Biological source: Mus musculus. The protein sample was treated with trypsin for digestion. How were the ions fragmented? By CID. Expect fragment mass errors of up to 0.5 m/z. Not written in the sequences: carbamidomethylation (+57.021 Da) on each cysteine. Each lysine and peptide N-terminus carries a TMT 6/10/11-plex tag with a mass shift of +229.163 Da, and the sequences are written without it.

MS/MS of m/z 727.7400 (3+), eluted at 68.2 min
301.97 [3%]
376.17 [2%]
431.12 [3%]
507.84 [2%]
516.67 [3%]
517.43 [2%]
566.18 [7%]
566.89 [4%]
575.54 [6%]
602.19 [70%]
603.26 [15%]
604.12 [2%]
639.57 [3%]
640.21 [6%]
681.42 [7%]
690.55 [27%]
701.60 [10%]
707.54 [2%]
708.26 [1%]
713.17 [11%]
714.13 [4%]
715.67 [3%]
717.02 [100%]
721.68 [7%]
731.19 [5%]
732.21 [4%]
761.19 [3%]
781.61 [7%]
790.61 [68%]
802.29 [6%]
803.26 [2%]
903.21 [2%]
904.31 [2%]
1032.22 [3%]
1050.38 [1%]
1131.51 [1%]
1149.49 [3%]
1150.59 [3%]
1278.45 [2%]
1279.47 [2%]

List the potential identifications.
YIAIASTTVETAEPEK [0.99]

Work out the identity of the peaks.
376.17: y_1, 602.19: y_3, 731.19: y_4, 802.29: y_5, 1032.22: y_7, 761.19: b_5, 1050.38: b_8, 1149.49: b_9, 1278.45: b_10, 690.55: b_11(2+), 790.61: b_13(2+), 713.17: y_4-H2O, 701.60: y_11-H2O(2+), 681.42: b_11-H2O(2+), 717.02: b_12-H2O(2+), 721.68: parent-H2O(3+), 603.26: y_3 iso1, 803.26: y_5 iso1

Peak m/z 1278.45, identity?
That peak, m/z 1278.45, is b_10: the first 10 residues (YIAIASTTVE), charge 1+.

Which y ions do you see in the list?
y1, y3, y4, y5 and y7.

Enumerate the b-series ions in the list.
b5, b8, b9, b10, b11 and b13.